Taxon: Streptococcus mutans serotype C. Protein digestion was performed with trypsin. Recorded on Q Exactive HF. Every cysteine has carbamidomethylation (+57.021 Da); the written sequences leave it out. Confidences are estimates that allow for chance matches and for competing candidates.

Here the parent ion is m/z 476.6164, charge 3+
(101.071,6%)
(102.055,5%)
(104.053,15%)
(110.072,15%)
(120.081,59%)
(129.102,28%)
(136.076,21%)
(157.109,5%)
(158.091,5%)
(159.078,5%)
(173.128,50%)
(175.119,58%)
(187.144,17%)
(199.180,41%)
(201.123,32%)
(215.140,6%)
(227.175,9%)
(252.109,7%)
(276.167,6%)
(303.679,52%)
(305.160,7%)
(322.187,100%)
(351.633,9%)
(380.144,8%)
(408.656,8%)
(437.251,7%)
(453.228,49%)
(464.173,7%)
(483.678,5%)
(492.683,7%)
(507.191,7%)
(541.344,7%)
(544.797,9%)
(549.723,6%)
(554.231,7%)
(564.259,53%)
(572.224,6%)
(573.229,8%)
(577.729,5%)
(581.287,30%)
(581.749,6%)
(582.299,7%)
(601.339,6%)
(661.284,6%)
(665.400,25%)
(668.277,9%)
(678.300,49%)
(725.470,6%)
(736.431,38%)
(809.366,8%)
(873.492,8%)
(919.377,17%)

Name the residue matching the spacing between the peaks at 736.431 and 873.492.
Gap of 137.061 observed, consistent with residue mass 137.059 for histidine (H).

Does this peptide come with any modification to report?
No, none.

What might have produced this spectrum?
LLITNHAYLLTR (almost certain, 99%)

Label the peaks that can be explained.
175.119 = y1, 276.167 = y2, 665.400 = y5, 736.431 = y6, 873.492 = y7, 437.251 = y7++, 544.797 = y9++, 601.339 = y10++, 227.175 = b2, 157.109 = y1-H2O, 158.091 = y1-NH3, 199.180 = a2, 110.072 = H immonium, 136.076 = Y immonium

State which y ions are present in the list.
y1, y2, y5, y6, y7, y9 and y10.

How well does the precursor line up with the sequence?
That is an error of -1.6 ppm, since the calculated m/z is 476.6172.